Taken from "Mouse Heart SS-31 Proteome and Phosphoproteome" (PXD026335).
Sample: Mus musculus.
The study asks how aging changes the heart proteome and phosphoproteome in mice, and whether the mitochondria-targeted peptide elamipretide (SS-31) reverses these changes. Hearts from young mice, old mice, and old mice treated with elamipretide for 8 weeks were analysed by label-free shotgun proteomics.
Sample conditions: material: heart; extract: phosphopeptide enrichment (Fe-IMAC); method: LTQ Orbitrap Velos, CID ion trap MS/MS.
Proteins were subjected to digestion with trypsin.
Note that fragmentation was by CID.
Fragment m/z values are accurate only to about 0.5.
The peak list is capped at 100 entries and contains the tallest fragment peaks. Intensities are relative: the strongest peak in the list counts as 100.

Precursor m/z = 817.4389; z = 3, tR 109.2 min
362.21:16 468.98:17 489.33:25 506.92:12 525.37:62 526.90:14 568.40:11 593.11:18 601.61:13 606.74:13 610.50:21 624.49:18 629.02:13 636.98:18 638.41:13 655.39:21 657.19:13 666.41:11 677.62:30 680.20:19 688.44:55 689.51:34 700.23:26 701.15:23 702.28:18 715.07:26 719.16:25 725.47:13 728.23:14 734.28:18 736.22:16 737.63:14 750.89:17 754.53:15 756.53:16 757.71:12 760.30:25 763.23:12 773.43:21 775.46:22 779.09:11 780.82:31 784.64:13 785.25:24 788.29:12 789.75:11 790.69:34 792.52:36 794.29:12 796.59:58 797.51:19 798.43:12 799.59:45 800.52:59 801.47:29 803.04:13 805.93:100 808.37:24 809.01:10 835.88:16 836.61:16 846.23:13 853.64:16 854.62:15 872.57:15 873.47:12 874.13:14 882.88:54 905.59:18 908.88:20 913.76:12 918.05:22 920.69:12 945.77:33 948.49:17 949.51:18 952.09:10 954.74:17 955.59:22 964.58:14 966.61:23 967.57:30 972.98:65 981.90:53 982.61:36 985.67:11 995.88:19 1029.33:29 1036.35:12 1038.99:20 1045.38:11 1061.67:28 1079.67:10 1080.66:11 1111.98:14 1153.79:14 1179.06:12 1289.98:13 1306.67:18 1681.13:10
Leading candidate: (+27.99)-AEM(+15.99)LQALASLEAVLLQTVYNTK
Chance of being right: 0.90
Formula: C108H180N26O36S; Calculated monoisotopic mass: 2449.2774 Da; Precursor error: +7.1 ppm; Intensity explained: 21%; Cleavages seen: 13 of 21; Protein match: Basement membrane-specific heparan sulfate proteoglycan core protein (Hspg2, Q05793); Protein positions: 680-701; Protein's organism: Mus musculus; Precursor neutral mass: 2449.295 Da; Order not fixed by the main ion series: A1-E2, M3-L4, Q5-A6, L7-A8, S9-E11, N20-K22
Ion assignments:
362.21 y3
489.33 b4
525.37 y4
601.61 b11^2
624.49 y5
636.98 b12^2
677.62 b13-18^2
688.44 b6
725.47 y6
799.59 b15^2
853.64 y7
872.57 b8
966.61 y8
981.90 y18^2
1045.38 b19^2
1061.67 y9-18
1079.67 y9
1111.98 y20^2